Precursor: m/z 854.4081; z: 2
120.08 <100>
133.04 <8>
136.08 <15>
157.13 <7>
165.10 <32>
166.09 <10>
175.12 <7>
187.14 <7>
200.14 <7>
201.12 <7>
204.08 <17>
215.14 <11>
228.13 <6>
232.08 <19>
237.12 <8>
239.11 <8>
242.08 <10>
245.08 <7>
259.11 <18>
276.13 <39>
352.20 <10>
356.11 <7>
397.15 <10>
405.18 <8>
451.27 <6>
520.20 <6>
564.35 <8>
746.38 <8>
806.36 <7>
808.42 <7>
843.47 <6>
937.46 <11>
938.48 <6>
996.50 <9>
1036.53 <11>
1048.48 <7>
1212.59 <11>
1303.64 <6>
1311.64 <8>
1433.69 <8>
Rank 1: FQEDEVLTHLVC[+57.0215]AF
Confidence: 99%
Also possible: none
Formula: C77H114N18O24S; Calculated mass: 1706.7974 Da; Matched intensity: 65%; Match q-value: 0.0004; Observed mass: 1706.802 Da; Cleavage: one end was not made by the enzyme; Order not fixed by the main ion series: F1-Q2, E5-T8, H9-L10
Peak labels:
m/z 166.09: y1 +F
m/z 237.12: y2 +A
m/z 397.15: y3 +C[+57.0215]
m/z 746.38: y6 +HLV
m/z 1303.64: y11
m/z 276.13: b2 +FQ
m/z 405.18: b3 +E
m/z 520.20: b4 +D
m/z 1212.59: b10
m/z 1311.64: b11 +V
m/z 259.11: b2-NH3
m/z 187.14: LT-CO internal
m/z 204.08: C[+57.0215]A-CO internal
m/z 215.14: LT internal
m/z 232.08: C[+57.0215]A internal
m/z 239.11: TH internal
m/z 245.08: ED internal
m/z 352.20: LTH internal
m/z 451.27: VLTH internal
m/z 120.08: immonium F
m/z 133.04: immonium C(cam)

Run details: The proteins had been digested by trypsin. Fragmentation by HCD.